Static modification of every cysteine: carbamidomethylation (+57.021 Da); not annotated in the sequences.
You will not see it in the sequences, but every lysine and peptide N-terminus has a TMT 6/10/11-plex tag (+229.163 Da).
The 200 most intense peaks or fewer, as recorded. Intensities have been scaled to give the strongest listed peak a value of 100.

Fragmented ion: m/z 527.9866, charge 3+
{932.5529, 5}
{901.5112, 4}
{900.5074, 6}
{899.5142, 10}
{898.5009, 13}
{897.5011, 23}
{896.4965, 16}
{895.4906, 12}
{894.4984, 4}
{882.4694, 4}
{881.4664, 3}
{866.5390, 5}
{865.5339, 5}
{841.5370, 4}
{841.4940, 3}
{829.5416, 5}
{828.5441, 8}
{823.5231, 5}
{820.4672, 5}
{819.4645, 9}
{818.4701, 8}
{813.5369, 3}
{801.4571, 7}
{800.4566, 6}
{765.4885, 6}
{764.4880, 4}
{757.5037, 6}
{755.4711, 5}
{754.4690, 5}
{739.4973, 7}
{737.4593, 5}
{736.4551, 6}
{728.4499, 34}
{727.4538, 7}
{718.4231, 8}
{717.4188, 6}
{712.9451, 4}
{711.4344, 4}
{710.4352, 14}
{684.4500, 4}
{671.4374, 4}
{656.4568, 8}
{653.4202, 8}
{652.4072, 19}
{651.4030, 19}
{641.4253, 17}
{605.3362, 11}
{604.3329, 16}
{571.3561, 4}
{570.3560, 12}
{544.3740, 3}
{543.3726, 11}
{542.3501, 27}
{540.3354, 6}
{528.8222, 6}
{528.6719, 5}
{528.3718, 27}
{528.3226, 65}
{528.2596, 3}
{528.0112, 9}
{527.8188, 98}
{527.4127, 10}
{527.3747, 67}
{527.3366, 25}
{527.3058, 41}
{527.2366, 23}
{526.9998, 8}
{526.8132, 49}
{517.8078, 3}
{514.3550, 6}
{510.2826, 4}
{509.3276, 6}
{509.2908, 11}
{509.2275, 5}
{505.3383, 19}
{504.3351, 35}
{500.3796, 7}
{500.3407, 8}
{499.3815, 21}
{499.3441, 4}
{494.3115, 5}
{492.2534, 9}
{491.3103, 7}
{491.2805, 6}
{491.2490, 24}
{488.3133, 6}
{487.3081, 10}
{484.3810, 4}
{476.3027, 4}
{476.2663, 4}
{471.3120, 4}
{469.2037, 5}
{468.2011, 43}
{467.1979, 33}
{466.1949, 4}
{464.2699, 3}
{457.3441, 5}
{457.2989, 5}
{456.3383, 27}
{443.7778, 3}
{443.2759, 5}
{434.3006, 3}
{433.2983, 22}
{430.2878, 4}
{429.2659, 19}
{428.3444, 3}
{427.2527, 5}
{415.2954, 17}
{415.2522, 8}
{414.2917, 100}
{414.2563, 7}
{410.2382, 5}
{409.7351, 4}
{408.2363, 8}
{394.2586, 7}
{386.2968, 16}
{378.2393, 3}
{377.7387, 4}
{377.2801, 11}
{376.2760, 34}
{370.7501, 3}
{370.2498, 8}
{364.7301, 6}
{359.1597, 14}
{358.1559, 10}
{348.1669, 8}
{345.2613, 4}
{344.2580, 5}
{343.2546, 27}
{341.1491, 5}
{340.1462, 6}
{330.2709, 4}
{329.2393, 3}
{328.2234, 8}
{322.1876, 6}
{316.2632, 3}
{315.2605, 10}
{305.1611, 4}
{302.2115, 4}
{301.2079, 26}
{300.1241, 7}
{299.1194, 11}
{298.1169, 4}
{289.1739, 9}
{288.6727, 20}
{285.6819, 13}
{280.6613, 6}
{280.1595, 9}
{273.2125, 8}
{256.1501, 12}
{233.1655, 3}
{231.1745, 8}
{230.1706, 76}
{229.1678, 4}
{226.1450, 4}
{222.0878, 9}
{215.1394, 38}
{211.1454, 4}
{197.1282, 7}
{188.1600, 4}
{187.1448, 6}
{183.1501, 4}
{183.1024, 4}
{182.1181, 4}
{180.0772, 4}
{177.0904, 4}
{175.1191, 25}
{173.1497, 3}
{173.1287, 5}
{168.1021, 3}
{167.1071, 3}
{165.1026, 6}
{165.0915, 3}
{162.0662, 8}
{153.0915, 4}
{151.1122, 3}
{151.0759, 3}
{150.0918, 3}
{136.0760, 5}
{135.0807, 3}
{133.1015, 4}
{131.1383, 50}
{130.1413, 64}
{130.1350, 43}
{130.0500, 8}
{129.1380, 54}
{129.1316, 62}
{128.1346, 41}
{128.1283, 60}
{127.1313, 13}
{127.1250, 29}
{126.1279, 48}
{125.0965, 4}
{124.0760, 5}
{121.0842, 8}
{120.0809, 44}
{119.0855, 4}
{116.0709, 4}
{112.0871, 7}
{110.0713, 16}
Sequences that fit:
#1 M(ox)NILTLFQK - near certain, 99%
Mods: oxidation on M1
Elemental formula: C67[13C]8H126N14[15N]2O18S
Intensity explained: 33%
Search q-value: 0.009
Observed mass: 1580.938 Da
Residues whose order the peaks leave open: M1-N2
Fragment matches:
376.2760	y1
504.3351	y2
651.4030	y3
764.4880	y4
865.5339	y5
491.2490	b2
604.3329	b3
717.4188	b4
818.4701	b5
487.3081	y2-NH3
427.2527	b2-CH4SO
540.3354	b3-CH4SO
653.4202	b4-CH4SO
754.4690	b5-CH4SO
800.4566	b5-H2O
120.0809	imm F
230.1706	intact tag
126.1279	reporter ion
127.1250	reporter ion
127.1313	reporter ion
128.1283	reporter ion
128.1346	reporter ion
129.1316	reporter ion
129.1380	reporter ion
130.1350	reporter ion
130.1413	reporter ion
131.1383	reporter ion
121.0842	imm F iso1
231.1745	intact tag iso1
377.2801	y1 iso1
488.3133	y2-NH3 iso1
492.2534	b2 iso1
505.3383	y2 iso1
605.3362	b3 iso1
866.5390	y5 iso1

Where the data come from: Species of origin: Synechococcus elongatus PCC 7942 = FACHB-805. Proteolytic enzyme: trypsin. These are HCD spectra acquired on Orbitrap Fusion Lumos.